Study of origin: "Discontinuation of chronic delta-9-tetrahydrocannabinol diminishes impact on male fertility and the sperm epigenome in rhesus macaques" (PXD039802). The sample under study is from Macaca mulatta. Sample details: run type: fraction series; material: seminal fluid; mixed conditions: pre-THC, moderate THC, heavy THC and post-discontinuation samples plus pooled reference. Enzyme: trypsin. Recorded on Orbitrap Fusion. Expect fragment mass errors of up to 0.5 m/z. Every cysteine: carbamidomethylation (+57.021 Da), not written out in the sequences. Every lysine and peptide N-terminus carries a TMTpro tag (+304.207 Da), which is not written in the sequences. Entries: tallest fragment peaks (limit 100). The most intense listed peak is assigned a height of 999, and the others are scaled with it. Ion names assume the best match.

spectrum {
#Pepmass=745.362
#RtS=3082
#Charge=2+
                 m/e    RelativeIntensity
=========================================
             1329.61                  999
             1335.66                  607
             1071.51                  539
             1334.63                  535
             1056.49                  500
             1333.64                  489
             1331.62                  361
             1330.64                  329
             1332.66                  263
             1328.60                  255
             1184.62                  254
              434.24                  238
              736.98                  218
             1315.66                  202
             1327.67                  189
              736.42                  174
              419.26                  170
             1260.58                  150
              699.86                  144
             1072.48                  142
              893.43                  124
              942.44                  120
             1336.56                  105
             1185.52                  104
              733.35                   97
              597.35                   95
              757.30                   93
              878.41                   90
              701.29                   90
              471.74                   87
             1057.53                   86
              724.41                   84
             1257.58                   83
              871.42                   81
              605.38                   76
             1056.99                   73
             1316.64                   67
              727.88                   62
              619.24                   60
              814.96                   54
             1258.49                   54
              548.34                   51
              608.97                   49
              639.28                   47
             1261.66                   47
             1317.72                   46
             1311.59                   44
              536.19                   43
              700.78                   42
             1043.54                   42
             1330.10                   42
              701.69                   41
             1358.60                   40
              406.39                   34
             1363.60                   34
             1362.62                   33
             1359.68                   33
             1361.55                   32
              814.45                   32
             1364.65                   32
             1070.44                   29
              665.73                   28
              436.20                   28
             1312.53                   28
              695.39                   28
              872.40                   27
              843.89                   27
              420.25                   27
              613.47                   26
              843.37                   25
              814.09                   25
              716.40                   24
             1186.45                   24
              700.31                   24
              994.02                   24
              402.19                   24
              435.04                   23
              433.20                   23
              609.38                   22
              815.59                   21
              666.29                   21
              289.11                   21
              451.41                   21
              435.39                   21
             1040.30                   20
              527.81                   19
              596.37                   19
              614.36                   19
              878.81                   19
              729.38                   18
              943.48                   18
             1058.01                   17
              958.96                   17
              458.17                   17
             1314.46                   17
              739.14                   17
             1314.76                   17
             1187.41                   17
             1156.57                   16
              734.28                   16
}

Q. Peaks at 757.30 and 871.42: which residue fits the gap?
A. A residue mass of 114.04, that of asparagine (N), matches the observed gap of 114.12.

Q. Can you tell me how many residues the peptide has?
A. Peptide length = 9 residues.

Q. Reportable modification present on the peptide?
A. None.

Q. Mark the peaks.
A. 1071.51 [b6], 1056.49 [y8], 1184.62 [b7], 434.24 [b1], 1315.66 [b8], 736.42 [precursor-H2O²⁺], 419.26 [y3], 1072.48 [b6 iso1], 893.43 [y7], 942.44 [b5], 1185.52 [b7 iso1], 733.35 [y6], 597.35 [b2], 757.30 [b3], 871.42 [b4], 1316.64 [b8 iso1], 548.34 [y4], 1043.54 [a6], 406.39 [a1], 872.40 [b4 iso1], 420.25 [y3 iso1], 716.40 [y6-NH3], 402.19 [y3-NH3], 289.11 [y2-NH3], 729.38 [a3], 943.48 [b5 iso1], 734.28 [y6 iso1]

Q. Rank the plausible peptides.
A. EYCNAEIMR
Certainty: confident, 99%
Alternatives: n/a

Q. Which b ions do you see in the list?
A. b1, b2, b3, b4, b5, b6, b7 and b8.

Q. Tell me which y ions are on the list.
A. y3, y4, y6, y7 and y8.

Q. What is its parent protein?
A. Inactive ribonuclease-like protein 9 (RAK1, W0UVD8), residues 80 to 88 (not unique: other genes encoding it, 1).